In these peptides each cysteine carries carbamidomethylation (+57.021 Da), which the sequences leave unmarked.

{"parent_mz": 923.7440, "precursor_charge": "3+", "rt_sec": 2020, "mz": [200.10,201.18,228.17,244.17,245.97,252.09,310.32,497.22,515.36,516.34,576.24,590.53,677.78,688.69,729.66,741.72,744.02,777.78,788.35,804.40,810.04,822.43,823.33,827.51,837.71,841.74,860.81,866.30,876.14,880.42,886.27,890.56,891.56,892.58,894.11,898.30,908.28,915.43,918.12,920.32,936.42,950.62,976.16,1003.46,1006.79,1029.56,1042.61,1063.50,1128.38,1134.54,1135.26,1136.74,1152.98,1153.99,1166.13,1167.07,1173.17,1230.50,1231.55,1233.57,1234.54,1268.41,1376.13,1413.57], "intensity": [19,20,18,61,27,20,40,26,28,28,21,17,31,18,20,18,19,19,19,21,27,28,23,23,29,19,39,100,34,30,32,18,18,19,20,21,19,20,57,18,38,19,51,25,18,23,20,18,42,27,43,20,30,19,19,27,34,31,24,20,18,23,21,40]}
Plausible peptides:
- TAHN(deam)SEAADLEESFNEHELEPSSPK (prob. 65%)
Neutral mass: 2768.210 Da
Labelled peaks: y2 = 244.17 | parent-H2O+++ = 918.12 | b20++ = 1128.38 | b3 = 310.32 | y12 = 1413.57 | y16++ = 936.42 | y21++ = 1173.17 | y8 = 886.27 | y22++ = 1230.50 | y5 = 515.36 | y10-H2O = 1134.54 | y5-H2O or b10-H2O++ = 497.22 | y18++ = 1029.56 | b9 = 898.30 | b19++ = 1063.50

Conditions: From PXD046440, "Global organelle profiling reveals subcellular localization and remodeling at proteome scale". The study's record names Homo sapiens and Human coronavirus OC43. The sample: strain: HEK293; material: cells. Digested with trypsin. Mass spectrometer: Orbitrap Fusion Lumos. Fragmentation method: HCD. Fragments were measured at unit resolution, so match them within 0.5 m/z.